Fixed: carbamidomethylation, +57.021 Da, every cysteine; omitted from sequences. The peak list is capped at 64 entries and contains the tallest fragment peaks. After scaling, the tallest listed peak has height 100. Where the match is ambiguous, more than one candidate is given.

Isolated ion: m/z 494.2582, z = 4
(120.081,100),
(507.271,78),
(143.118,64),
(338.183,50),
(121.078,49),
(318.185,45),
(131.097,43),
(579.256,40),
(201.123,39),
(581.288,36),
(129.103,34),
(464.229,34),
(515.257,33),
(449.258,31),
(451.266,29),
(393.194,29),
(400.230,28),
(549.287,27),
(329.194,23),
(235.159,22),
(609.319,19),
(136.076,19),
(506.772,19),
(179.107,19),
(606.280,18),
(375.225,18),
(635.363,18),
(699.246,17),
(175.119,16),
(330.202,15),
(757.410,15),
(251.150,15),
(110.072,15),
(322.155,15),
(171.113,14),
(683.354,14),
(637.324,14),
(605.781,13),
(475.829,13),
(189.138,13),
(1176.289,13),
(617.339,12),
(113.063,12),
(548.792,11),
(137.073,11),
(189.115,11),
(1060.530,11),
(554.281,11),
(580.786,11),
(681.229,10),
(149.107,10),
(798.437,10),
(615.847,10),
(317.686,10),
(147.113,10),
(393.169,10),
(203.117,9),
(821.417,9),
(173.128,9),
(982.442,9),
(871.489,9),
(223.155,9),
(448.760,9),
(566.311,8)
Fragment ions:
175.119 y1 +R
322.155 y2 +M(ox)
393.194 y3 +A
464.229 y4 +A
579.256 y5 +D
201.123 b2 +TV
338.183 b3 +H
451.266 b4 +I
821.417 b8
329.194 y3-CH4SO
400.230 y4-CH4SO
515.257 y5-CH4SO
617.339 b6-H2O
566.311 b11-H2O++
615.847 b12-H2O++
173.128 a2
110.072 imm H
120.081 imm F
Ranked matches:
#1 TVHIPSGEKLSVFDAAM(ox)R | 99%
Molecular formula: C86H140N24O27S; Calculated mass: 1973.0040 Da; Precursor mass error: -0.2 ppm; Matched intensity: 36%; Backbone bonds with an ion: 9 of 17; Protein: Aconitate hydratase 3, mitochondrial (ACO3, Q9SIB9); Location: 838-855; Organism: Arabidopsis thaliana; Precursor neutral mass: 1973.004 Da

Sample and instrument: This sample is of Arabidopsis thaliana origin. Sample details: material: aerial parts; treatment: wind 4 m/s for 5 min; genotype: MKK2-TurboID transgenic. The instrument was Orbitrap Fusion Lumos.